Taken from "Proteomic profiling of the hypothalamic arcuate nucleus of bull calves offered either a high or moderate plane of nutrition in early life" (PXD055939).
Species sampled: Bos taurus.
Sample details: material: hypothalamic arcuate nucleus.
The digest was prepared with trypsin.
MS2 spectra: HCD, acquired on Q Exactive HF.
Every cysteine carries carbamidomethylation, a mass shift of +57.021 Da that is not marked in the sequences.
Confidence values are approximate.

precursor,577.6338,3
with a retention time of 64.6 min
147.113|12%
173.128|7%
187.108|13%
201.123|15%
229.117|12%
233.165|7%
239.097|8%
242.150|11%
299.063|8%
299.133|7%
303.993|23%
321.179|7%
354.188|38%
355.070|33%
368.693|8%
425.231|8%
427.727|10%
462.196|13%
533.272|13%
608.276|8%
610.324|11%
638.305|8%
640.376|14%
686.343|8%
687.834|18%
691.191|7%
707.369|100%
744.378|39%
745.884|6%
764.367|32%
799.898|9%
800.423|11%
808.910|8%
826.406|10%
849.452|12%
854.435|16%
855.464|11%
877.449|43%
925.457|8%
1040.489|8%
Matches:
1. GEVHGQVGLFPSNYVK (confidence 0.90)
Molecular formula: C79H119N21O23
Calculated monoisotopic mass: 1729.8788 Da
Precursor error: +0.5 ppm
Explained intensity: 51%
Neutral mass: 1729.880 Da
Residues whose order the peaks leave open: G1-Q6, V7-G8, S12-V15
Peak annotations: 147.113 (y1), 201.123 (internal EV-CO), 229.117 (internal EV), 299.133 (internal PSN), 354.188 (y6 2+), 427.727 (y7 2+), 462.196 (internal PSNY), 608.276 (b6), 610.324 (y5), 707.369 (y6), 764.367 (b8), 849.452 (a9), 854.435 (y7), 877.449 (b9)